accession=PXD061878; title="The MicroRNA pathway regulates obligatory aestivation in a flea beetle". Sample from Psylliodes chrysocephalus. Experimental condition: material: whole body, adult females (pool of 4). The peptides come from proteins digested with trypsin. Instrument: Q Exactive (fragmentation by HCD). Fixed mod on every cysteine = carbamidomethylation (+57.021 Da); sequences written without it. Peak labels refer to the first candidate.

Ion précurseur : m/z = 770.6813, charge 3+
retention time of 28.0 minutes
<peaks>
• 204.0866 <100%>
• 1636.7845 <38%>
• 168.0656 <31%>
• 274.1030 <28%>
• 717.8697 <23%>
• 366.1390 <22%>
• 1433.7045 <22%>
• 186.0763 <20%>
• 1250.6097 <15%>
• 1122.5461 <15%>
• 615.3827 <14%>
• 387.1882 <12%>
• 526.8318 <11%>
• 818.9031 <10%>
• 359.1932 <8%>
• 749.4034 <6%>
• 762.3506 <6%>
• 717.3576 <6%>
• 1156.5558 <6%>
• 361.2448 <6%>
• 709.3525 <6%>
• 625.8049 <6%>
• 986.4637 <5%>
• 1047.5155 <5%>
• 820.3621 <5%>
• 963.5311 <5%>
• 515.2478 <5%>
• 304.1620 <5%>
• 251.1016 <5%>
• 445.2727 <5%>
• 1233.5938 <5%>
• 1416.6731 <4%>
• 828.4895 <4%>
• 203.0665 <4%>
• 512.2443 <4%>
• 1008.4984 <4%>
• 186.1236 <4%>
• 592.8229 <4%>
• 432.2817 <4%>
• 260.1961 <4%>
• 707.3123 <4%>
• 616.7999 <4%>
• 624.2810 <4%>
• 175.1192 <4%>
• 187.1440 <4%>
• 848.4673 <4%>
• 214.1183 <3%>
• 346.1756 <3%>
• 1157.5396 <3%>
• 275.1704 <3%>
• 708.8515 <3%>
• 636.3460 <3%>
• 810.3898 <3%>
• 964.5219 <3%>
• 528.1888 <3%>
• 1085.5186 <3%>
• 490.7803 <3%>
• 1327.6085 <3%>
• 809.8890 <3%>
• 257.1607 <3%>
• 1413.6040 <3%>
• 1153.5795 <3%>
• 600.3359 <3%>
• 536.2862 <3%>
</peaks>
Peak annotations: {"168.07": "HexNAc-2H2O oxonium", "186.08": "HexNAc-H2O oxonium", "186.12": "internal VN-CO", "203.07": "b2+", "204.09": "HexNAc oxonium", "214.12": "internal VN", "260.20": "y2+", "274.10": "b3+", "359.19": "a4+", "361.24": "y3+", "366.14": "HexHexNAc oxonium", "387.19": "b4+", "432.28": "y4+", "515.25": "b5+", "528.19": "Hex2HexNAc oxonium", "717.36": "Y0++", "818.90": "Y1++", "1047.52": "y9+", "1433.70": "Y0+", "1636.78": "Y1+"}
Leading candidate: SDAIQNCVNATLK, glycosylated (about 876 Da of glycan, composition uncertain) (confidence 0.90)